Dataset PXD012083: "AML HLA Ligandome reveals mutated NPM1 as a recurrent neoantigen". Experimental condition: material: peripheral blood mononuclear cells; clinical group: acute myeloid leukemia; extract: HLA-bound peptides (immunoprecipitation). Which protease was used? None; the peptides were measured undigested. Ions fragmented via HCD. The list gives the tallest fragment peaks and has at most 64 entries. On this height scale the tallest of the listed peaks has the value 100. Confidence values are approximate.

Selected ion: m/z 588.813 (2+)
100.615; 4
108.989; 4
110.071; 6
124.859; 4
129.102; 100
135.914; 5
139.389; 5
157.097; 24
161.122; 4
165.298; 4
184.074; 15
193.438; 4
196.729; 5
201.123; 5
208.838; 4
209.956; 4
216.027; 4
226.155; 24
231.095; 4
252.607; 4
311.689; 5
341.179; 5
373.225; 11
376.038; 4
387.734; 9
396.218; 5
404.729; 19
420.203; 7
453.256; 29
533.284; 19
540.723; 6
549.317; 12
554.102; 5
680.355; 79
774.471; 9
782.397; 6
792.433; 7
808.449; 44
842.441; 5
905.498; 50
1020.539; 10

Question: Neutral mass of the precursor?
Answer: Neutral mass = 2 × (m/z − 1.00728) = 1175.611 Da.

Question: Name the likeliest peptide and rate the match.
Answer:
- GVDPKFLRNM, 0.99

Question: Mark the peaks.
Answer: 129.102 is a2 | 157.097 is b2 | 226.155 is int. PK | 373.225 is int. PKF | 396.218 is y6-NH3²⁺ | 404.729 is y6²⁺ | 420.203 is y3 | 453.256 is y7²⁺ | 533.284 is y4 | 680.355 is y5 | 808.449 is y6 | 905.498 is y7 | 1020.539 is y8

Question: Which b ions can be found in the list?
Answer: b2.